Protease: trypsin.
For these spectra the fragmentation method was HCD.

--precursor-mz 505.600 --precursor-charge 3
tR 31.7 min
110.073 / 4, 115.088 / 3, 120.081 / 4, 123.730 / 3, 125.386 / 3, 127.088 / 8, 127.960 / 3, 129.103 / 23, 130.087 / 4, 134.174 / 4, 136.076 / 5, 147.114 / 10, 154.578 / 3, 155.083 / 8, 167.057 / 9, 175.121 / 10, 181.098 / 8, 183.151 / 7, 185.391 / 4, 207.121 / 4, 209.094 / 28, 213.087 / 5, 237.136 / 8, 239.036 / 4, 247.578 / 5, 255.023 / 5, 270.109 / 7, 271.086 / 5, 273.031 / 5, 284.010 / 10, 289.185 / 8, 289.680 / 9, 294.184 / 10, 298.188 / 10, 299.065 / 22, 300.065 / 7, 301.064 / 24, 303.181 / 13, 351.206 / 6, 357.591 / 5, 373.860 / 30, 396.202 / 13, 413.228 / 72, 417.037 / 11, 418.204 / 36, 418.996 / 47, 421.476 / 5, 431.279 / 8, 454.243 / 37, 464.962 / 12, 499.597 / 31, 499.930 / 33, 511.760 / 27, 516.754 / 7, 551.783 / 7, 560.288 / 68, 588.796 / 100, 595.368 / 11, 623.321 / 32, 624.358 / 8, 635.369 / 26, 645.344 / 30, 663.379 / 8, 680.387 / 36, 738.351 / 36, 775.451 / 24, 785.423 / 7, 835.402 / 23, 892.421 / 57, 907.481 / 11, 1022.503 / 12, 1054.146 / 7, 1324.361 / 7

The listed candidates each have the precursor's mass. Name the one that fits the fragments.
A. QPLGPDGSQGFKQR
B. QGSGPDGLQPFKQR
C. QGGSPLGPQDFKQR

The answer is A, QPLGPDGSQGFKQR. Totals of matched b and y ions: 12 for A, 4 for B and 4 for C.

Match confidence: 99%
What each peak is:
mz,ion
120.08,Imm-F
175.12,y1
209.09,b2-NH3
270.11,int(GPD)
289.68,y4 2+
303.18,y2
431.28,y3
454.24,y8 2+
499.60,precursor-H2O 3+
499.93,precursor-NH3 3+
511.76,y9 2+
551.78,y10-NH3 2+
560.29,y10 2+
588.80,y11 2+
635.37,y5
645.34,y12 2+
907.48,y8
1022.50,y9